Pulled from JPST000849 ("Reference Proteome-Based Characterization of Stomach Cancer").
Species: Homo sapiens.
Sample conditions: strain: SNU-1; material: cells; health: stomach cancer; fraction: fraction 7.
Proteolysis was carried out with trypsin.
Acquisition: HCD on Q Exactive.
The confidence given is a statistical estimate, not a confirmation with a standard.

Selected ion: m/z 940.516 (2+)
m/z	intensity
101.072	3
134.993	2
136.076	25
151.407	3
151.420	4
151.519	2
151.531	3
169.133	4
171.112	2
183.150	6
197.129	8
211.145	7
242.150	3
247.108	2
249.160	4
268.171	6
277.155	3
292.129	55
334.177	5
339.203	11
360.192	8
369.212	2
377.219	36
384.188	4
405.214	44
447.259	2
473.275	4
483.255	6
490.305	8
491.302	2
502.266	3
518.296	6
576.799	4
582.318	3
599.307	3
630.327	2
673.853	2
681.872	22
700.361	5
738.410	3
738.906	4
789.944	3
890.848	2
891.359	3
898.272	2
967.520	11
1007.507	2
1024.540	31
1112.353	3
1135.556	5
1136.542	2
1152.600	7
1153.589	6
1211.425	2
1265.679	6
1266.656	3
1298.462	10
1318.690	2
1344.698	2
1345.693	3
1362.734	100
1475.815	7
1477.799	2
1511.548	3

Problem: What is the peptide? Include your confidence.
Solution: AGYIIPLQGPGLTTTESR[Label:13C(6)] - 99%

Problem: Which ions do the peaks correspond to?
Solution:
* 1362.734 = y13
* 292.129 = b3
* 405.214 = b4
* 377.219 = a4
* 1024.540 = y10
* 136.076 = Y immonium
* 681.872 = y13²⁺
* 967.520 = y9
* 339.203 = internal-PLQ
* 490.305 = a5
* 1475.815 = y14
* 1152.600 = y11
* 211.145 = internal-IP
* 183.150 = internal-IP-CO
* 268.171 = y2
* 1265.679 = y12
* 518.296 = b5
* 334.177 = internal-GYI
* 700.361 = y6
* 1135.556 = y11-NH3
* 576.799 = y11²⁺
* 249.160 = internal-YI-CO
* 738.906 = y14²⁺ M+1
* 738.410 = y14²⁺
* 101.072 = a2
* 1345.693 = y13-NH3
* 277.155 = internal-YI
* 242.150 = internal-LQ
* 599.307 = y5
* 369.212 = internal-PGLT
* 1007.507 = y10-NH3
* 171.112 = internal-GL
* 447.259 = internal-GYII

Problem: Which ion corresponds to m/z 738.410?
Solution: The ion y14²⁺ accounts for m/z 738.410: the last 14 residues (IPLQGPGLTTTESR), charge 2+.

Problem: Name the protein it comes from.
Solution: Lysosomal alpha-glucosidase (GAA, P10253), residues 820 to 837.

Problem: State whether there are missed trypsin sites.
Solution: Count: 0.

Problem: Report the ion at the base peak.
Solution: At m/z 1362.734: y13, corresponding to the last 13 residues (PLQGPGLTTTESR), charge 1+.